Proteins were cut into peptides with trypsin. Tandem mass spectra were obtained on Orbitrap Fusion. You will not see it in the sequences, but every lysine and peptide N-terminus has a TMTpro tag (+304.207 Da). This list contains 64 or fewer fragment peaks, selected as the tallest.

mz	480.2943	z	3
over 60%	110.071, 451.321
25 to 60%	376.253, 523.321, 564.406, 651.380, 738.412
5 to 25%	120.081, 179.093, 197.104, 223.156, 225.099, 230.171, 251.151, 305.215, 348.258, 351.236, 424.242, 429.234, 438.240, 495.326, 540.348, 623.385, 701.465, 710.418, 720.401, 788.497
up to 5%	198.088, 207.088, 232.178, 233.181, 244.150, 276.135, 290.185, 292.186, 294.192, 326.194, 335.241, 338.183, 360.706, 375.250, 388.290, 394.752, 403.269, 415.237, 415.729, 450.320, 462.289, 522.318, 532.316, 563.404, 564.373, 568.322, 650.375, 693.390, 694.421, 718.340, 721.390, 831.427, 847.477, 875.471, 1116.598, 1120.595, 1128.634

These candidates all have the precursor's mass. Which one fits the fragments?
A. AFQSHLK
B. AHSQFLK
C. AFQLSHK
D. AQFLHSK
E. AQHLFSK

Option A. Ion types: b and y; matched: 13 for A, 6 for B, 7 for C, 6 for D and 3 for E.

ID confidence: confident, 99%
Interpreted peaks:
451.321: y1
564.406: y2
701.465: y3
351.236: y3(2+)
788.497: y4
394.752: y4(2+)
532.316: y6(2+)
376.253: b1
523.321: b2
651.380: b3
738.412: b4
875.471: b5
438.240: b5(2+)
720.401: b4-18
721.390: b4-17
429.234: b5-18(2+)
348.258: a1
495.326: a2
623.385: a3
710.418: a4
847.477: a5
197.104: internal SH-28
207.088: internal SH-18
223.156: internal HL-28
225.099: internal SH
251.151: internal HL
276.135: internal FQ
338.183: internal SHL
110.071: imm(H)
120.081: imm(F)
305.215: tag ion